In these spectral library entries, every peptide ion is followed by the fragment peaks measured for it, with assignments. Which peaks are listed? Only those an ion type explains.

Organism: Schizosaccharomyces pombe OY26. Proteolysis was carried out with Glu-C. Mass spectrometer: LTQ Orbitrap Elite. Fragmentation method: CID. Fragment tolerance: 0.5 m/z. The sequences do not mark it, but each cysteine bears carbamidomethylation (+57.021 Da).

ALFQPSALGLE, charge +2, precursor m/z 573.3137
261.19 [3%] [y2]
318.30 [3%] [y3]
332.17 [8%] [b3]
431.27 [9%] [y4]
432.40 [2%] [y4 isotope]
443.25 [3%] [b4-NH3]
460.21 [27%] [b4]
461.34 [1%] [b4 isotope]
502.20 [3%] [y5]
539.24 [5%] [b5-H2O]
644.46 [5%] [b6]
668.46 [4%] [y7-H2O]
686.37 [100%] [y7]
687.29 [9%] [y7 isotope]
715.32 [11%] [b7]
814.58 [5%] [y8]
828.41 [13%] [b8]
885.43 [13%] [b9]
998.54 [18%] [b10]
999.68 [2%] [b10 isotope]
Probability: 99%

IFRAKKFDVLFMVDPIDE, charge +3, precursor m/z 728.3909
262.97 [17%] [y2]
473.20 [21%] [y4]
474.19 [3%] [y4 isotope]
588.29 [11%] [y5]
589.22 [4%] [y5 isotope]
610.36 [20%] [b10++]
749.30 [24%] [b12++]
798.86 [100%] [b13++]
818.28 [5%] [y7]
819.41 [3%] [y7 isotope]
847.10 [10%] [b14-H2O++]
855.78 [36%] [b14++]
904.47 [17%] [b15++]
960.91 [39%] [b16++]
1018.53 [32%] [b17++]
Probability: 99%

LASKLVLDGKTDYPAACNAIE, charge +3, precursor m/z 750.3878
612.48 [3%] [b6]
613.30 [1%] [b6 isotope]
621.67 [6%] [b12++]
663.99 [100%] [b19+++]
703.28 [34%] [b13++]
725.58 [2%] [b7]
822.68 [15%] [b16++]
845.38 [16%] [y8]
846.43 [6%] [y8 isotope]
Probability: 99%

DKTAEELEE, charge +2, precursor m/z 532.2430
226.10 [13%] [b2-H2O]
244.14 [13%] [b2]
277.04 [21%] [y2]
372.17 [14%] [y3-H2O]
390.31 [15%] [y3]
398.24 [13%] [b4-H2O]
545.24 [29%] [b5]
648.32 [14%] [y5]
674.38 [41%] [b6]
769.55 [11%] [b7-H2O]
787.42 [59%] [b7]
788.41 [16%] [b7 isotope]
820.37 [15%] [y7]
916.47 [100%] [b8]
917.47 [27%] [b8 isotope]
Probability: 99%

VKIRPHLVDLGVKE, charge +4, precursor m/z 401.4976
216.63 [4%] [y4++]
273.24 [5%] [y5++]
276.15 [6%] [y2]
353.73 [25%] [b9+++]
366.44 [4%] [b6++]
375.25 [10%] [y3]
423.02 [13%] [b7++]
432.31 [34%] [y4]
433.28 [6%] [y4 isotope]
472.57 [8%] [b8++]
530.08 [100%] [b9++]
545.32 [3%] [y5]
586.64 [15%] [b10++]
605.96 [5%] [b11-H2O++]
615.15 [5%] [b11++]
660.38 [3%] [y6]
Probability: 99%